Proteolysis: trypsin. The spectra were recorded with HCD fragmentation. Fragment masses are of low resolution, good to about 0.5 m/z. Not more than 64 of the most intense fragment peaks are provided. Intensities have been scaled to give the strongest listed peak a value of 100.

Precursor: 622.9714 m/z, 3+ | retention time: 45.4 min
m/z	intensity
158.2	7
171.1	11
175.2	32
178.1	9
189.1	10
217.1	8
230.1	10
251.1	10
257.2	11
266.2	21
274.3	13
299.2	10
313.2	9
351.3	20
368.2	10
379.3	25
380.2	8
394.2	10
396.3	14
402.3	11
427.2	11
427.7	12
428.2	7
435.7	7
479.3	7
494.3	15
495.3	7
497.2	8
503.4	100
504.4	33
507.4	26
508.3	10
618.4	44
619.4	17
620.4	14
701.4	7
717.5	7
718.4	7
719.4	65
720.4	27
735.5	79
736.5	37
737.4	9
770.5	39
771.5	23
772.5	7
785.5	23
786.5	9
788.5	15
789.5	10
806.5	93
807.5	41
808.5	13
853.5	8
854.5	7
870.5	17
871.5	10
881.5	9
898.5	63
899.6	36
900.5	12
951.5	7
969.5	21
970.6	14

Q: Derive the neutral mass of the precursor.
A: First m/z − 1.00728, then × 3: 1865.892 Da.

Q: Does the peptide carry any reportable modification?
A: None.

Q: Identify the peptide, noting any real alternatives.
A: LGAHQLDYYSTDTQVR
Estimated probability: 99%

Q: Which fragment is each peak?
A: y1-NH3 (158.2), b2 (171.1), y1 (175.2), y2 (274.3), a4 (351.3), b7++ (368.2), b4 (379.3), b4 isotope (380.2), y3 (402.3), a5 (479.3), y4 (503.4), y4 isotope (504.4), b5 (507.4), b5 isotope (508.3), y5 (618.4), y5 isotope (619.4), y6-H2O (701.4), b7-H2O (717.5), y6 (719.4), y6 isotope (720.4), b7 (735.5), b7 isotope (736.5), y7-H2O or b14-H2O++ (788.5), y7 (806.5), y7 isotope (807.5), b8 (898.5), b8 isotope (899.6), y8-H2O (951.5), y8 (969.5), y8 isotope (970.6)

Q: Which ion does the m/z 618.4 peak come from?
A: You are looking at y5 at m/z 618.4, which corresponds to the last 5 residues (DTQVR), charge 1+.

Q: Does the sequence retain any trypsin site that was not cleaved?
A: It has none.